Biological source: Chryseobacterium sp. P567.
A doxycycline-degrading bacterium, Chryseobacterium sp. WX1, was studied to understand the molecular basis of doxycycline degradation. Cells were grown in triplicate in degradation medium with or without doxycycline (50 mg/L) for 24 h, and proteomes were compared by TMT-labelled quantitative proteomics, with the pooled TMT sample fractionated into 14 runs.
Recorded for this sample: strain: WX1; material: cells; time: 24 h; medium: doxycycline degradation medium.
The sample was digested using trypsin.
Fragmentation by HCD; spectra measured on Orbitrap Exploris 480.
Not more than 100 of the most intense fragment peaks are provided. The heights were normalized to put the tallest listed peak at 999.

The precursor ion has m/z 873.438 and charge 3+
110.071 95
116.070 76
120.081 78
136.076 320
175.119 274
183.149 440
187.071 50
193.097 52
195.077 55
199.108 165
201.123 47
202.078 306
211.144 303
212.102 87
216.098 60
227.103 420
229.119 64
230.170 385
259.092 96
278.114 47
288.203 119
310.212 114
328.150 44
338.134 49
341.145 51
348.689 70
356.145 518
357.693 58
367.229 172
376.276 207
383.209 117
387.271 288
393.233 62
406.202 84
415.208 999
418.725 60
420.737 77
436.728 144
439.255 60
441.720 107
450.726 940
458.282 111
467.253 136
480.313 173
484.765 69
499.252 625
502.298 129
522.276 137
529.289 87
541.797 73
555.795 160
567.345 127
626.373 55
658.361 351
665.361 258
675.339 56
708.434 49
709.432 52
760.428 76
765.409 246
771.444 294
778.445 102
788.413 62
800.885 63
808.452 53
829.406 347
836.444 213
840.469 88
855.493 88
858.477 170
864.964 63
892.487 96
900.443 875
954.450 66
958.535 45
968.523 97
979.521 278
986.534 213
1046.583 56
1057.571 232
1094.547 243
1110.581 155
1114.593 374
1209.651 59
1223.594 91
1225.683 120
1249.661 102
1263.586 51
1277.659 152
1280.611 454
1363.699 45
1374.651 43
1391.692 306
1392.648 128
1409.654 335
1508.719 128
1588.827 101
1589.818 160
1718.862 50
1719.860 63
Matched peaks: 175.12 [y1 +R] | 288.20 [y2 +L] | 387.27 [y3 +V] | 502.30 [y4 +D] | 665.36 [y5 +Y] | 778.45 [y6 +L] | 892.49 [y7 +N] | 979.52 [y8 +S] | 1094.55 [y9 +D] | 1223.59 [y10 +E] | 1280.61 [y11 +G] | 1409.65 [y12 +E] | 1508.72 [y13 +V] | 1718.86 [y15 +PL] | 367.23 [b1 +(tmt)-H] | 480.31 [b2 +L] | 567.35 [b3 +S] | 357.69 [b4 2+ +M(ox)] | 829.41 [b5 +D] | 415.21 [b5 2+] | 900.44 [b6 +A] | 450.73 [b6 2+] | 499.25 [b7 2+ +P] | 1110.58 [b8 +L] | 555.80 [b8 2+] | 1209.65 [b9 +V] | 760.43 [y6-H2O] | 1263.59 [y11-NH3] | 348.69 [b4-H2O 2+] | 765.41 [b5-CH4SO] | 406.20 [b5-H2O 2+] | 836.44 [b6-CH4SO] | 441.72 [b6-H2O 2+] | 1046.58 [b8-CH4SO] | 183.15 [internal PL-CO] | 187.07 [internal DA] | 201.12 [internal LS] | 211.14 [internal PL] | 229.12 [internal VE] | 310.21 [internal PLV] | 439.26 [internal PLVE] | 110.07 [imm H] | 136.08 [imm Y] | 230.17 [intact tag] | 1719.86 [y15 iso1]
Match: (tmt)-HLSM(ox)DAPLVEGEDSNLYDVLR
Certainty: 99%
Runners-up: none found
Measured neutral mass: 2617.292 Da